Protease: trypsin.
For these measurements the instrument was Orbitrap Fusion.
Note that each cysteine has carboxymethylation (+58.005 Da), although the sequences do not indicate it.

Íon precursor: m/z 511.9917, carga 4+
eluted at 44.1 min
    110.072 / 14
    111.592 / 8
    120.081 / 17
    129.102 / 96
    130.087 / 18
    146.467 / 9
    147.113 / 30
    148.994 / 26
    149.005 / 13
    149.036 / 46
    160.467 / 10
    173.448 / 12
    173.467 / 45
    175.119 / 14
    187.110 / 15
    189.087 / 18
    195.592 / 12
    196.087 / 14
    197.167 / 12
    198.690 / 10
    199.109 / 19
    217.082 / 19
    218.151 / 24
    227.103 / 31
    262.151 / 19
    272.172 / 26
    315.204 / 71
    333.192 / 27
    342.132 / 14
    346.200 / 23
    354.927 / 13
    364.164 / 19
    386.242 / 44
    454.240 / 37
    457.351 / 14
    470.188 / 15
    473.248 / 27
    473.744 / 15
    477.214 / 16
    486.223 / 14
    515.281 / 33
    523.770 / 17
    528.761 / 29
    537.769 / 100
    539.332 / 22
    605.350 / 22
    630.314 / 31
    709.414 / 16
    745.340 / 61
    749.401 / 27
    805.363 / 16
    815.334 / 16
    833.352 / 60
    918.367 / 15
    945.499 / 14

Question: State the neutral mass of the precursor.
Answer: 2043.938 Da, from (m/z − 1.00728) × 4.

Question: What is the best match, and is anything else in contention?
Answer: KLPEHPEGGEPEDDEAPAK, 99%

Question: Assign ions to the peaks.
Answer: 147.113 y1 +K | 218.151 y2 +A | 315.204 y3 +P | 386.242 y4 +A | 515.281 y5 +E | 630.314 y6 +D | 745.340 y7 +D | 486.223 y9(2+) +PE | 605.350 b5 | 473.248 b9(2+) | 537.769 b10(2+) +E | 129.102 y1-18 | 130.087 y1-17 | 477.214 y9-18(2+) | 528.761 b10-18(2+) | 342.132 internal PED | 364.164 internal PEH | 470.188 internal PEGGE | 110.072 imm(H)